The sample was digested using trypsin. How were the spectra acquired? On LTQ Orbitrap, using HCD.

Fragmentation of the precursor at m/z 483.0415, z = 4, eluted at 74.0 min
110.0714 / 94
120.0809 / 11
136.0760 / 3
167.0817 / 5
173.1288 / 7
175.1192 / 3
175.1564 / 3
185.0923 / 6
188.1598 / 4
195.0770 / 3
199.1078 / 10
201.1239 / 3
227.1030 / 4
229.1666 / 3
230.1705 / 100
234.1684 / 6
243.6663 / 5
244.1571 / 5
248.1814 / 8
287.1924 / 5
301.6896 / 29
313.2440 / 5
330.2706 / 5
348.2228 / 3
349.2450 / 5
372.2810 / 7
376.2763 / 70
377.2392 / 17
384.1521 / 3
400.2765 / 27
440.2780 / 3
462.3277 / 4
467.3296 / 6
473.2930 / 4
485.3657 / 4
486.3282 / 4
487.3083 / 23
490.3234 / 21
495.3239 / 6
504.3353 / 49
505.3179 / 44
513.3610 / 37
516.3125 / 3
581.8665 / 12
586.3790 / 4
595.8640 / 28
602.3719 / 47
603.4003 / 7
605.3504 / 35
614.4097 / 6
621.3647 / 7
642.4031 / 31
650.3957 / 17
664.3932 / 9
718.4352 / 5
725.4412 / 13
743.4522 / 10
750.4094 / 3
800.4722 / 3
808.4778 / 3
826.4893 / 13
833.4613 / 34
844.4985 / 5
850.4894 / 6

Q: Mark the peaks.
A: 230.1705 whole tag | 110.0714 imm H | 376.2763 y1 | 602.3719 y3 | 505.3179 y2 | 605.3504 b3 | 833.4613 b5 | 301.6896 y3²⁺ | 595.8640 b6²⁺ | 487.3083 y2-H2O | 490.3234 b2 | 377.2392 b1 | 120.0809 imm F | 199.1078 internal PE-CO | 664.3932 b7²⁺ | 467.3296 internal K[TMT6plex]H-CO | 495.3239 internal K[TMT6plex]H | 349.2450 a1 | 718.4352 b4 | 244.1571 y2-H2O²⁺ | 586.3790 internal LDK[TMT6plex] | 473.2930 internal DK[TMT6plex] | 227.1030 internal PE | 462.3277 a2

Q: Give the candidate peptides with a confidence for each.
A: {"[TMT6plex]-FLDLDK[TMT6plex]HPEK[TMT6plex]": "firm, 99%"}